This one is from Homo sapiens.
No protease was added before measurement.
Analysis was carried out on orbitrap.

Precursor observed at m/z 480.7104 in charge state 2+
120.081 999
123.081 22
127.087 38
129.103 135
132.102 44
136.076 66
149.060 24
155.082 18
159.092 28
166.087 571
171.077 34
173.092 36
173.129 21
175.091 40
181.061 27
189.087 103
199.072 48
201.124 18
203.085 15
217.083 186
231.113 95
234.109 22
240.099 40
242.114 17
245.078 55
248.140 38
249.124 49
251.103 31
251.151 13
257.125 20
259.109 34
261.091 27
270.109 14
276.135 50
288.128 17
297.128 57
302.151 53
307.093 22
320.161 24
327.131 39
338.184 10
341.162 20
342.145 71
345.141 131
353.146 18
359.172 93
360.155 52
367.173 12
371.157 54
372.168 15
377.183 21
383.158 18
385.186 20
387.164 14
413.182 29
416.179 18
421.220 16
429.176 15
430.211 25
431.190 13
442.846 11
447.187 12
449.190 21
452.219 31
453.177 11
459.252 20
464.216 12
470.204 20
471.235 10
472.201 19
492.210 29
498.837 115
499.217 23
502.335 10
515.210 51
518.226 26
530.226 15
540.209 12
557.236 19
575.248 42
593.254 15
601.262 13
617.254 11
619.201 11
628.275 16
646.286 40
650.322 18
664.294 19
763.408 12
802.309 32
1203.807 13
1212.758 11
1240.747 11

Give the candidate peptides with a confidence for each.
1. SEQFTAMF (prob. 99%)

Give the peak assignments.
120.08 -> Imm-F, 155.08 -> int(TA-H2O), 166.09 -> y1, 173.09 -> int(TA), 175.09 -> int(AM-CO), 189.09 -> a2, 199.07 -> b2-H2O, 203.09 -> int(AM), 217.08 -> b2, 231.11 -> int(FT-H2O), 248.14 -> int(QF-CO), 249.12 -> int(FT), 276.14 -> int(QF), 297.13 -> y2, 302.15 -> int(FTA-H2O), 320.16 -> int(FTA), 327.13 -> b3-H2O, 345.14 -> b3, 359.17 -> int(QFT-H2O), 377.18 -> int(QFT), 464.22 -> a4, 472.20 -> precursor-NH3 2+, 492.21 -> b4, 575.25 -> b5-H2O, 593.25 -> b5, 646.29 -> b6-H2O, 664.29 -> b6

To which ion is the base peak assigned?
The ion observed at m/z 120.081 is Imm-F. It represents the immonium ion of phenylalanine.